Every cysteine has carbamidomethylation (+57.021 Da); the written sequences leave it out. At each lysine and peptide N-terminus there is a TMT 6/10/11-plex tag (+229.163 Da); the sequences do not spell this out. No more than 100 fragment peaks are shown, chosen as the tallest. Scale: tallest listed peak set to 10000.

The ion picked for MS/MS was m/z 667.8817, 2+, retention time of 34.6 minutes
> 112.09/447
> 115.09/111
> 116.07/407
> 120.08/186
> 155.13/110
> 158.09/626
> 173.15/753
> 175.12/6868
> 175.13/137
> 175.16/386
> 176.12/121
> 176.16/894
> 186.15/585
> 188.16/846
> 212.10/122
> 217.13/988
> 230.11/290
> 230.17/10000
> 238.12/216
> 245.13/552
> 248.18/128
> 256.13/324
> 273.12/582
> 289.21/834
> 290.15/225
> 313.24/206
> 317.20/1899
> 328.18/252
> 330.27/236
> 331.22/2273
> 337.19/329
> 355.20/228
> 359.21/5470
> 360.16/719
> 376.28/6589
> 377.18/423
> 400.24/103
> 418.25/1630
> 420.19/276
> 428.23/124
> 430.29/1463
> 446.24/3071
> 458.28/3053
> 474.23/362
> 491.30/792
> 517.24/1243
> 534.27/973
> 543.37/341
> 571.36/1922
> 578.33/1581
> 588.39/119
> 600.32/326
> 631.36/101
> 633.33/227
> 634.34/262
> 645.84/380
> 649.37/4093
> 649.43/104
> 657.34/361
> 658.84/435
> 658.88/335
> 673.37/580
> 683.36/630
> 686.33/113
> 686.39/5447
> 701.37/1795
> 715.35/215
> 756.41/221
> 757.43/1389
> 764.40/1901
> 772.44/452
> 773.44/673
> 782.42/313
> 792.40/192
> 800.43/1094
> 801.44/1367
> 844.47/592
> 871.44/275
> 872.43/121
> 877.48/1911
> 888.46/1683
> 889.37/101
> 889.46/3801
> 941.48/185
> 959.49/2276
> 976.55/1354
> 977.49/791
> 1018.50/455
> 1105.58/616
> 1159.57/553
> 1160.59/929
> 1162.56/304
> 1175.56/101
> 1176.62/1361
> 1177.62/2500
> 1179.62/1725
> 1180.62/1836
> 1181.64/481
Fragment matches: 230.17 = whole tag, 328.18 = internal VLD, 331.22 = a1, 359.21 = b1, 376.28 = y1, 430.29 = a2, 458.28 = b2, 491.30 = y2, 543.37 = a3, 571.36 = b3, 578.33 = y3, 631.36 = y4-H2O, 649.37 = y4, 658.88 = parent-H2O^2, 686.39 = b4, 757.43 = b5, 764.40 = y5, 844.47 = b6, 877.48 = y6, 941.48 = b7-H2O, 959.49 = b7, 976.55 = y7
First choice: EVLDASDK
Estimated confidence: 0.99
Explained intensity: 49%

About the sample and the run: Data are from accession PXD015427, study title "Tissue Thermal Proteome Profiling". The analysed material came from Rattus norvegicus. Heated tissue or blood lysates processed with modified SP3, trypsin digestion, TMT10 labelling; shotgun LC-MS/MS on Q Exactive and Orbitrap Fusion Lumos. Proteolysis was carried out with trypsin. Fragmented by HCD.